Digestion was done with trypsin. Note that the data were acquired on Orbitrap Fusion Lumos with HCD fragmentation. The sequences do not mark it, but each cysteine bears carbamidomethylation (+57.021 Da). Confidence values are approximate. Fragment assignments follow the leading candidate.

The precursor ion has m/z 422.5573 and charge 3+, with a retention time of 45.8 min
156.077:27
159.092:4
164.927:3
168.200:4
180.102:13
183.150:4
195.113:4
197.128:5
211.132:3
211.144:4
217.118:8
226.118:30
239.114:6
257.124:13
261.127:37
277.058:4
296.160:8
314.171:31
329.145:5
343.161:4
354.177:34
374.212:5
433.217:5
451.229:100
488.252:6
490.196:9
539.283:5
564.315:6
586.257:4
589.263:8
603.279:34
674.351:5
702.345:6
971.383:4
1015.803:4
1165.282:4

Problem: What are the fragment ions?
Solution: [(451.229, "y4"), (261.127, "b2"), (603.279, "b5"), (354.177, "y3"), (226.118, "y4++"), (156.077, "y1"), (257.124, "y2"), (490.196, "internal M[Oxidation]IND"), (296.160, "internal PPT"), (488.252, "b4"), (564.315, "y5"), (702.345, "b6"), (239.114, "y2-H2O"), (197.128, "b2-CH4SO"), (539.283, "b5-CH4SO"), (329.145, "internal NDV"), (374.212, "b3"), (433.217, "y4-H2O"), (674.351, "a6"), (183.150, "internal LP-CO"), (343.161, "internal IND"), (211.144, "internal LP"), (586.257, "b5-NH3"), (195.113, "internal PP")]

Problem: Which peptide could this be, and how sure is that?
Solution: IM[Oxidation]INDVLPPTH - 99%

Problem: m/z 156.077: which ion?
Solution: m/z 156.077: y1, the last residue (H), charge 1+.

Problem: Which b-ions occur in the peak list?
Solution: b2, b3, b4, b5 and b6.

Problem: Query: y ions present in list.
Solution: y1, y2, y3, y4 and y5.